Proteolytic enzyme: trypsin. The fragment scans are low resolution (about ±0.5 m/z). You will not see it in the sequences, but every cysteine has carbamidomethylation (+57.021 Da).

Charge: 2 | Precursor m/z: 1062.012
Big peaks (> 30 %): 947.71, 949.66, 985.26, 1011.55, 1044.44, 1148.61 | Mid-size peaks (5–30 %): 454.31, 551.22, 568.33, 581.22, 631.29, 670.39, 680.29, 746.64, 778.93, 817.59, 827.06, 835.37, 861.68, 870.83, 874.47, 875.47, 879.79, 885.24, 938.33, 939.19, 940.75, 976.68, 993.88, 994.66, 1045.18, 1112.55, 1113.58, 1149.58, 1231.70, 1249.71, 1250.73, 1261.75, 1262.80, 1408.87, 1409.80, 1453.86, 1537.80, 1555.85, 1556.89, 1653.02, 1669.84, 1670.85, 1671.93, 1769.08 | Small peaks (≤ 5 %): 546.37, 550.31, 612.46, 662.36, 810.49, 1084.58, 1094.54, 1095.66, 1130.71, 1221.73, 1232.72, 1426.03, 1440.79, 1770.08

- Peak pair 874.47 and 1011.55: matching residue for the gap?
  Between the peaks lies a gap of 137.08, matching histidine (H), for which the residue mass is 137.06.

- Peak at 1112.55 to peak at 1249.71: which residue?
  gap=137.16; residue=histidine (H); residue mass=137.06

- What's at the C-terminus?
  K (lysine).

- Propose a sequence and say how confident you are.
  1. NDSK[+8.0142]DFFLHHGFTDVEAK[+8.0142] (confidence 0.99)

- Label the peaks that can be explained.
  - y4, 454.31
- b5-18, 550.31
- b5-17, 551.22
- b5, 568.33
- y11(2+), 631.29
- y6, 670.39
- y7, 817.59
- y8, 874.47
- y8 iso1, 875.47
- b15(2+), 885.24
- y16(2+), 947.71
- b16(2+), 949.66
- b17(2+), 985.26
- y9, 1011.55
- a9, 1084.58
- b9-18, 1094.54
- b9-17, 1095.66
- b9, 1112.55
- b9 iso1, 1113.58
- y10-18, 1130.71
- y10, 1148.61
- y10 iso1, 1149.58
- a10, 1221.73
- b10-18, 1231.70
- b10, 1249.71
- b10 iso1, 1250.73
- y11, 1261.75
- y11 iso1, 1262.80
- y12, 1408.87
- y12 iso1, 1409.80
- b12, 1453.86
- y13, 1555.85
- y13 iso1, 1556.89
- b14, 1669.84
- y14, 1670.85
- y14 iso1, 1671.93

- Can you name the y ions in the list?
  y4, y6, y7, y8, y9, y10, y11, y12, y13, y14 and y16.

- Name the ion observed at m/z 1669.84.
  What appears at m/z 1669.84 is b14, namely the first 14 residues (NDSKDFFLHHGFTD), charge 1+.